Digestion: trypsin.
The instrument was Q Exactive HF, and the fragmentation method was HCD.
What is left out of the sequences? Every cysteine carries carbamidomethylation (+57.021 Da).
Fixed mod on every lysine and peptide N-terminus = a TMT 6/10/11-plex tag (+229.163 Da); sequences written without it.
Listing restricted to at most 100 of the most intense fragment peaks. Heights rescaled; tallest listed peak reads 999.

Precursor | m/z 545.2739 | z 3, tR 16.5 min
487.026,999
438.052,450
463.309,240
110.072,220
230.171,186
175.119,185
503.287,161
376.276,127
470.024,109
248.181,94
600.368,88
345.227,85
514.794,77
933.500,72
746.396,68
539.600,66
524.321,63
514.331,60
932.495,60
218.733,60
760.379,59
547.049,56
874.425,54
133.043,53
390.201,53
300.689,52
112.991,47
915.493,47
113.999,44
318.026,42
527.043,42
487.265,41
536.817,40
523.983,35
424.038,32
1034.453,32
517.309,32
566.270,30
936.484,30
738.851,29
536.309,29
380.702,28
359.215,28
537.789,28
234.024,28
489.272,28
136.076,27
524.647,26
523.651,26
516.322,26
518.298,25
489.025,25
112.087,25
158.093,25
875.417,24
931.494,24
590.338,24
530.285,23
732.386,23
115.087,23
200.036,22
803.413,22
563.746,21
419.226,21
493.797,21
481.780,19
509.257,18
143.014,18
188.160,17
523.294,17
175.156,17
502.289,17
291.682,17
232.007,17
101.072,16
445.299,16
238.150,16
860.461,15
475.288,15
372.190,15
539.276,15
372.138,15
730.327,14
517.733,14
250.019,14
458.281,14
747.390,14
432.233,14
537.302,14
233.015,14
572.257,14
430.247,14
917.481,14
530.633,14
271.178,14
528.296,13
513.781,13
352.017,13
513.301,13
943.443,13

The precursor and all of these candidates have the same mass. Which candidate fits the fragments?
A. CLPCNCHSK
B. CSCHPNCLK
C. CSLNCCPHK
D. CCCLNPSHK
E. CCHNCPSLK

CLPCNCHSK, labeled A.

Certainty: very high
Ions assigned: 376.28 y1 +K | 463.31 y2 +S | 600.37 y3 +H | 300.69 y3(2+) | 380.70 y4(2+) +C | 517.73 y6(2+) +CN | 566.27 y7(2+) +P | 390.20 b1 +C | 503.29 b2 +L | 760.38 b4 +PC | 874.43 b5 +N | 1034.45 b6 +C | 445.30 y2-H2O | 291.68 y3-H2O(2+) | 372.19 y4-NH3(2+) | 475.29 a2 | 539.28 parent-H2O(3+) | 539.60 parent-NH3(3+) | 110.07 imm H | 133.04 imm C(cam) | 230.17 intact tag